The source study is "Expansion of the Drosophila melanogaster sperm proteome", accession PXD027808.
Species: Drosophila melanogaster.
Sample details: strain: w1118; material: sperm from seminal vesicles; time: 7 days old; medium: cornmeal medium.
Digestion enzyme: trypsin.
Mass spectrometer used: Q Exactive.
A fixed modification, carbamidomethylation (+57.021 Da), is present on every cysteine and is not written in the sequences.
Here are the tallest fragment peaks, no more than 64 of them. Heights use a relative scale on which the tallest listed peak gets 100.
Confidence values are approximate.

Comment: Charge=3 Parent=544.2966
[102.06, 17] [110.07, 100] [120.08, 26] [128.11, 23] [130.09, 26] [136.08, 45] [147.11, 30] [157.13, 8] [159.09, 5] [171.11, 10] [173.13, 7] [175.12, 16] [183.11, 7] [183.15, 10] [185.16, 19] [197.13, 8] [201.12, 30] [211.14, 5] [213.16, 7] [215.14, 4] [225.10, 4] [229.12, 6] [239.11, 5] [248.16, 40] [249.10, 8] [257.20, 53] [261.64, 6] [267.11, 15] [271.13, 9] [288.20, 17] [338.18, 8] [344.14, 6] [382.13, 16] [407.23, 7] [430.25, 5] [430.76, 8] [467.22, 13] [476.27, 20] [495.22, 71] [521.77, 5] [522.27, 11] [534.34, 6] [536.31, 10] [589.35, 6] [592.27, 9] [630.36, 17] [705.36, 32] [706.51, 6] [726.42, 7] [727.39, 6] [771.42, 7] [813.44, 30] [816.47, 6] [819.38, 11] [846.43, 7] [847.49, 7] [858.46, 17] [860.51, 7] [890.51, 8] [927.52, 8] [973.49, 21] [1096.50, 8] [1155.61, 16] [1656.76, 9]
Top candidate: HEDIPIISHIVETK
Match confidence: very high, 99%
Could also be: nothing close
Modifications: none; Formula: C73H119N19O23; Explained intensity: 57%; Bonds covered: 11 of 13; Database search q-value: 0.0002; Species: Drosophila melanogaster; Measured neutral mass: 1629.868 Da; Order not fixed by the main ion series: H1-E2, V11-E12
Fragment assignments:
147.11 → y1
248.16 → y2
476.27 → y4
589.35 → y5
726.42 → y6
813.44 → y7
407.23 → y7²⁺
267.11 → b2
382.13 → b3
495.22 → b4
592.27 → b5
705.36 → b6
521.77 → b9²⁺
1155.61 → b10
130.09 → y1-NH3
249.10 → b2-H2O
239.11 → a2
467.22 → a4
173.13 → int(IS-CO)
183.11 → int(IS-H2O)
183.15 → int(IP-CO)
185.16 → int(IV-CO)
201.12 → int(IS)
211.14 → int(IP)
213.16 → int(IV)
225.10 → int(SH)
338.18 → int(ISH)
102.06 → immonium E
110.07 → immonium H